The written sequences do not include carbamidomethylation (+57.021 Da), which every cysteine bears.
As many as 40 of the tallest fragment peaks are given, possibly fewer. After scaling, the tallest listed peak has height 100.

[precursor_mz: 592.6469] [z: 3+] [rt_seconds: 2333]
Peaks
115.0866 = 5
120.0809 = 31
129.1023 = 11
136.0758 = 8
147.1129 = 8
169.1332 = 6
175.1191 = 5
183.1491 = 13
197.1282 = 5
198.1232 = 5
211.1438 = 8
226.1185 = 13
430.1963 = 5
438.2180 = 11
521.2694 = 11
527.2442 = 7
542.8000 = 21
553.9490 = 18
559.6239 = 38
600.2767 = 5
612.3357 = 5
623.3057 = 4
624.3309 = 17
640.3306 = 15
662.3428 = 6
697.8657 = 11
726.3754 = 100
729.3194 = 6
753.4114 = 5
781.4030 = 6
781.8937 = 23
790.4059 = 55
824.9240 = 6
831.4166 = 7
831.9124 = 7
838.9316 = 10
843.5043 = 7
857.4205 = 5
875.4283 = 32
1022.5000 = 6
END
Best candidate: VPQGFYPISMREVPR 99%
PTMs: none
Chemical formula: C81H126N22O21S
Intensity explained: 62%
Neutral mass: 1774.919 Da
Order taken from the database: P7-P14
What each peak is:
726.3754: y12^2
790.4059: y13^2
559.6239: y14^3
120.0809: F immonium
781.8937: y13-NH3^2
542.8000: y9^2
624.3309: y10^2
226.1185: PQ internal
697.8657: y11^2
838.9316: y14^2
136.0758: Y immonium
781.4030: y13-H2O^2
169.1332: a2
175.1191: y1
198.1232: PQ-CO internal
197.1282: b2
Probably mixed in: IPLSDNLFPCKDVEK (3+, m/z 592.31): y1 147.1129, b2 211.1438, b6 640.3306, b7 753.4114, y7 875.4283, y8 1022.5000

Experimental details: Conditions of this sample: run type: standard. Dissociation method: HCD. Sample: chemically synthesised peptides.